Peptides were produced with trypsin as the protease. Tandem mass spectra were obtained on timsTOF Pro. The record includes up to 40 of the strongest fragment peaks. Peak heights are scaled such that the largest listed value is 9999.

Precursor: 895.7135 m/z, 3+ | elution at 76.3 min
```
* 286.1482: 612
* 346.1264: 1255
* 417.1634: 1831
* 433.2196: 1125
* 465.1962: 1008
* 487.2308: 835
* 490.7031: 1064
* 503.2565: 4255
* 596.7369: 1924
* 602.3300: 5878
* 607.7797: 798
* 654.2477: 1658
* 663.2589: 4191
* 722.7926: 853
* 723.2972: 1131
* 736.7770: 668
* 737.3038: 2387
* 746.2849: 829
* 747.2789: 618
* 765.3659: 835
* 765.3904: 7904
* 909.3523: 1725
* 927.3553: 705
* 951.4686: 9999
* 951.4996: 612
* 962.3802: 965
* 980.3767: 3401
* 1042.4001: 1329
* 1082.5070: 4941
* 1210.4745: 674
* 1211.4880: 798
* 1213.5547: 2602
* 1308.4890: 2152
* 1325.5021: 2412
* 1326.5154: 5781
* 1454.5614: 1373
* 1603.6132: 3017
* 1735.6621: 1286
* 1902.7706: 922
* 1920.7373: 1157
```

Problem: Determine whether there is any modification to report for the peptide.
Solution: Yes. On the peptide: carbamidomethylation on C1.

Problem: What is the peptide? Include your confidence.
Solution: C(cam)RAENDYATEDFMMWYVAEQR (0.99)

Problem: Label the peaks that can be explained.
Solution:
m/z 503.2565: y4
m/z 602.3300: y5
m/z 765.3904: y6
m/z 951.4686: y7
m/z 1082.5070: y8
m/z 1213.5547: y9
m/z 746.2849: b6
m/z 909.3523: b7
m/z 980.3767: b8
m/z 490.7031: b8++
m/z 1210.4745: b10
m/z 1325.5021: b11
m/z 663.2589: b11++
m/z 736.7770: b12++
m/z 1603.6132: b13
m/z 1920.7373: b15
m/z 1042.4001: b16++
m/z 286.1482: y2-NH3
m/z 962.3802: b8-H2O
m/z 596.7369: b10-H2O++
m/z 1308.4890: b11-NH3
m/z 654.2477: b11-H2O++
m/z 1454.5614: b12-H2O
m/z 346.1264: int(TED)
m/z 417.1634: int(ATED)
m/z 465.1962: int(YATE)
m/z 1211.4880: b10 M+1